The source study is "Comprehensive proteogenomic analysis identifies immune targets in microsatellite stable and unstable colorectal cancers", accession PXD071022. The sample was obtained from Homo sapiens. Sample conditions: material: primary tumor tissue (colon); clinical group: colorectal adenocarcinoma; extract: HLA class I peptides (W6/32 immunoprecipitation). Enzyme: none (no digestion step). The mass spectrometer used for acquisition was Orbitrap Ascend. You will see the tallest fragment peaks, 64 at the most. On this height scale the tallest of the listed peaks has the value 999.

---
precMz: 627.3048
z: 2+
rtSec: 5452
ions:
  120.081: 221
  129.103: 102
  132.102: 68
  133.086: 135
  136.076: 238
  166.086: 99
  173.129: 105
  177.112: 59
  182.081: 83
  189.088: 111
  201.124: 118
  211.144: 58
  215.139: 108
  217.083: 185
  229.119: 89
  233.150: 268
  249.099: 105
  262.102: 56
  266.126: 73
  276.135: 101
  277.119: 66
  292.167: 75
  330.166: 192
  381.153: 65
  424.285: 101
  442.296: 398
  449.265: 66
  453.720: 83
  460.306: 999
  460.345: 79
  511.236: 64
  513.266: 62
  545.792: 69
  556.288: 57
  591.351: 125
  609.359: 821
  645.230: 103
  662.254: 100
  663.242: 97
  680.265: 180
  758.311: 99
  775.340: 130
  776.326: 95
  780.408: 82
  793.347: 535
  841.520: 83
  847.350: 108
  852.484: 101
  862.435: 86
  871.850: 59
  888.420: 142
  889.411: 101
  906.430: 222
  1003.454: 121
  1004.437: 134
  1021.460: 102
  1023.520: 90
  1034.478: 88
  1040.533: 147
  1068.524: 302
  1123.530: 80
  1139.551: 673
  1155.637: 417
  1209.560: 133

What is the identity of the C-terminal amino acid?
Leucine or isoleucine (L/I).

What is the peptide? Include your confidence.
QHDPDSILDTL (prob. 0.99)

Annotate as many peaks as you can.
b7 793.347
y2 233.150
b8 906.430
y3-H2O 330.166
b6 680.265
b8-H2O 888.420
b9-NH3 1004.437
b7-H2O 775.340
b9-H2O 1003.454
y2-H2O 215.139
b2-NH3 249.099
b9 1021.460
b8-NH3 889.411
b6-H2O 662.254
b6-NH3 663.242
b7-NH3 776.326
b8^2 453.720
b2 266.126
y1 132.102
b3 381.153
b9^2 511.236

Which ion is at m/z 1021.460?
Ion b9 is the peak at m/z 1021.460: the first 9 residues (QHDPDSILD), charge 1+.

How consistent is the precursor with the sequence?
A theoretical m/z of 627.3040 puts the error at +1.2 ppm.